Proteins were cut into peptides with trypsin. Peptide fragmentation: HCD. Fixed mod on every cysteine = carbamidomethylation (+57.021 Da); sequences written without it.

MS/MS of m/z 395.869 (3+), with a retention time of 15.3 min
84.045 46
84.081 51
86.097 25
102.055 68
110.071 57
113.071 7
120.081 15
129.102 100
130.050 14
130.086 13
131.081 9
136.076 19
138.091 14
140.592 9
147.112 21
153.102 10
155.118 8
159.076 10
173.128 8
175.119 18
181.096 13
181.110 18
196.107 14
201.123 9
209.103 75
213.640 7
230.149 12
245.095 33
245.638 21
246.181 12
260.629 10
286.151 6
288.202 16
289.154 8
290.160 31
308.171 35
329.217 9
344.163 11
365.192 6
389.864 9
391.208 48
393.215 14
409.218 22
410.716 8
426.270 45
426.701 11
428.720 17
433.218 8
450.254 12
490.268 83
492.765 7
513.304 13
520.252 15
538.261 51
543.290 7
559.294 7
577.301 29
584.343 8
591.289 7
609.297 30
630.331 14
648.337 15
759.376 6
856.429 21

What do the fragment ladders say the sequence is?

At charge 3+, a precursor m/z of 395.869 gives a neutral mass of 1184.585 Da.

y series (read from the C-terminus; start 19.018, water plus a proton):
y1 147.112: +128.094 = K
y2 246.181: +99.069 = V
y3 393.215: +147.034 = M(+15.99)
y4 490.268: +97.053 = P
y5 577.301: +87.033 = S
y6 648.337: +71.036 = A
From the last y ion up to MH+: 537.26 = residues not identified by this step

Reading the b ions from the N-terminus, with a proton (1.007) as the start:
b2 209.103: +208.096 = a gap that could be A + H
b3 308.171: +99.068 = V
b4 409.218: +101.047 = T
b5 538.261: +129.043 = E
b6 609.297: +71.036 = A

So far the sequence reads (208.096 Da)VTEASPM[+15.9949]VK, with masses in place of the unread parts.

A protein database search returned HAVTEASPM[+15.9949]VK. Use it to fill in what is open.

The gap of 208.096 is HA, calculated 208.096.
Total: 1184.586 Da calculated, 1184.585 Da from the precursor.

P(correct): 99%
Fragment matches: y1+ at 147.11, y2+ at 246.18, y3+ at 393.22, y4+ at 490.27, y4++ at 245.64, y5+ at 577.30, y5++ at 289.15, y6+ at 648.34, b2+ at 209.10, b3+ at 308.17, b4+ at 409.22, b5+ at 538.26, b6+ at 609.30, y1-H2O+ at 129.10, y1-NH3+ at 130.09, y3-CH4SO+ at 329.22, y4-CH4SO+ at 426.27, y4-CH4SO++ at 213.64, y5-CH4SO+ at 513.30, y5-H2O+ at 559.29, y6-CH4SO+ at 584.34, y6-H2O+ at 630.33, b3-H2O+ at 290.16, b4-H2O+ at 391.21, b4-H2O++ at 196.11, b5-H2O++ at 260.63, b6-H2O+ at 591.29, a2+ at 181.11, precursor-H2O+++ at 389.86, internal-AS-CO at 131.08, internal-AS at 159.08, internal-VT-CO at 173.13, internal-VT at 201.12, internal-PM[+15.9949] at 245.10, internal-PM[+15.9949]V at 344.16, E-H2O immonium at 84.05, K-NH3 immonium at 84.08, E immonium at 102.06, H immonium at 110.07